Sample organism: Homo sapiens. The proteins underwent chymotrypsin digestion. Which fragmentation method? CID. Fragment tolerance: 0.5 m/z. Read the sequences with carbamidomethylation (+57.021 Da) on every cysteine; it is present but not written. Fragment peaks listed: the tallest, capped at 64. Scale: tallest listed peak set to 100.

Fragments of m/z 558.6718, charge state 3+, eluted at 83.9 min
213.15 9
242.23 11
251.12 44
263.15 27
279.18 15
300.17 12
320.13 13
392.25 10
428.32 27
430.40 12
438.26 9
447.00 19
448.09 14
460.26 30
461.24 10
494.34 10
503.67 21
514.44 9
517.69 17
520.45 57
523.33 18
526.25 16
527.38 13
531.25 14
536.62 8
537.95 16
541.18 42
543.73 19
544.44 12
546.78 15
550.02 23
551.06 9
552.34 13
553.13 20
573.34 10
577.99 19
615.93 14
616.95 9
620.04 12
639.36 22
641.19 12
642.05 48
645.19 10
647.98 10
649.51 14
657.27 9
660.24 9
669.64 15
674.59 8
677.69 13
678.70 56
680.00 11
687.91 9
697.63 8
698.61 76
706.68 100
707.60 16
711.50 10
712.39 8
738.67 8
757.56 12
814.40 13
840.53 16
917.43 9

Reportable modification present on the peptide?
Negative.

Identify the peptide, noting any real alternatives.
1. DYIKIKVGPKVLGPF, confident, 99%

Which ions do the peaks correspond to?
251.12 -> a2, 263.15 -> y2, 279.18 -> b2, 320.13 -> y3, 392.25 -> b3, 520.45 -> b4 or y14³⁺, 577.99 -> y11²⁺, 642.05 -> y12²⁺, 697.63 -> b13-H2O²⁺, 698.61 -> y13²⁺, 706.68 -> b13²⁺, 757.56 -> y7, 814.40 -> y8